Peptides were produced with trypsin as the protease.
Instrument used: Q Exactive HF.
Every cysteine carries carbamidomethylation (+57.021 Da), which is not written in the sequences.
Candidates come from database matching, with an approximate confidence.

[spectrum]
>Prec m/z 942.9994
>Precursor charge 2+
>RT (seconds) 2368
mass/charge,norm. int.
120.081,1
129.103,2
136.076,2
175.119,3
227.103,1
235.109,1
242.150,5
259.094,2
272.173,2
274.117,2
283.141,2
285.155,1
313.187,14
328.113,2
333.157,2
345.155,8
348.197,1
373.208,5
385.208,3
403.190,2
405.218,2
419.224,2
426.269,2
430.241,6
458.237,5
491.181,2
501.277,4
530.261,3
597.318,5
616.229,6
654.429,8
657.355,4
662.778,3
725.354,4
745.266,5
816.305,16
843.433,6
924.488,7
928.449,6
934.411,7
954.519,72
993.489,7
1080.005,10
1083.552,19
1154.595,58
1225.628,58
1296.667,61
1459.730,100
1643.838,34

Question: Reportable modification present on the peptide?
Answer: Modifications to report: none.

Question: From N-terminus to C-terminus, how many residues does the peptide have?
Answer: 18 residues long.

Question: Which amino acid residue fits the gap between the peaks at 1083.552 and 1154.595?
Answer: Measured gap 71.043 versus residue mass 71.037: a match to alanine (A).

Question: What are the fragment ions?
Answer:
y_1 +R: 175.119
y_4 +PAS: 430.241
y_5 +A: 501.277
y_9: 954.519
y_10 +E: 1083.552
y_11 +A: 1154.595
y_12 +A: 1225.628
y_13 +A: 1296.667
y_14 +Y: 1459.730
y_16 +AI: 1643.838
b_2 +IQ: 242.150
b_3 +A: 313.187
b_4 +I: 426.269
EP internal: 227.103
YA internal: 235.109
imm(Y): 136.076

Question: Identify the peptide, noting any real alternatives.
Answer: {"IQAIYAAAEPVAWAPASR": "99%"}

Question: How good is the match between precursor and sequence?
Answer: We calculate m/z 943.0020, so the error is -2.7 ppm.